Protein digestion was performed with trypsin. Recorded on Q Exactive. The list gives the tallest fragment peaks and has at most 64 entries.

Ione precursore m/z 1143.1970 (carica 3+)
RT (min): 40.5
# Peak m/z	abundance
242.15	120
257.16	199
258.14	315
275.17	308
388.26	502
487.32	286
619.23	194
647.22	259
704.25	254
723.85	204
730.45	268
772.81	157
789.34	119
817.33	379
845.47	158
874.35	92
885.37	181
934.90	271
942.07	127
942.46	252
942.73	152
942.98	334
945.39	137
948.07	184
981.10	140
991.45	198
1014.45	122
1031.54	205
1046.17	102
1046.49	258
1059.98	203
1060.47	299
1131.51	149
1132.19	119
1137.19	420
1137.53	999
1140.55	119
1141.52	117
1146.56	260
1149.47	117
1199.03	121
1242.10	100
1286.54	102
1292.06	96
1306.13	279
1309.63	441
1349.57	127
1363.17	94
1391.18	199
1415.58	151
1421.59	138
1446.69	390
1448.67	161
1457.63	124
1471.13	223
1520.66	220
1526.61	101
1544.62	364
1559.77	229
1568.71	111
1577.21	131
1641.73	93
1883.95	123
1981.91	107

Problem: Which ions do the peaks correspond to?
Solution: [(275.17, "y(2)"), (388.26, "y(3)"), (487.32, "y(4)"), (730.45, "y(7)"), (845.47, "y(8)"), (1031.54, "y(10)"), (1146.56, "y(11)"), (1309.63, "y(12)"), (1446.69, "y(13)"), (723.85, "y(13)^2+"), (1559.77, "y(14)"), (1883.95, "y(17)"), (1242.10, "y(22)^2+"), (1306.13, "y(24)^2+"), (1391.18, "y(26)^2+"), (647.22, "b(5)"), (704.25, "b(6)"), (817.33, "b(7)"), (874.35, "b(8)"), (945.39, "b(9)"), (1149.47, "b(11)"), (1286.54, "b(12)"), (1415.58, "b(13)"), (1544.62, "b(14)"), (772.81, "b(14)^2+"), (885.37, "b(16)^2+"), (934.90, "b(17)^2+"), (991.45, "b(18)^2+"), (1059.98, "b(19)^2+"), (1141.52, "b(20)^2+"), (1199.03, "b(21)^2+"), (1292.06, "b(23)^2+"), (1349.57, "b(24)^2+"), (1421.59, "b(26)^2+"), (1471.13, "b(27)^2+"), (1520.66, "b(28)^2+"), (1577.21, "b(29)^2+"), (257.16, "y(2)-H2O"), (258.14, "y(2)-NH3"), (1526.61, "b(14)-H2O"), (619.23, "a(5)"), (789.34, "a(7)"), (1137.19, "prec-H2O^3+"), (1137.53, "prec-NH3^3+"), (242.15, "int LQ"), (1060.47, "b(19)^2+ M+1")]

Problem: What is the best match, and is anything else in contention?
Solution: EYC(cam)GHGIGAGFHEEPQVLHYDADDSGVVLQK
Estimated confidence: 0.99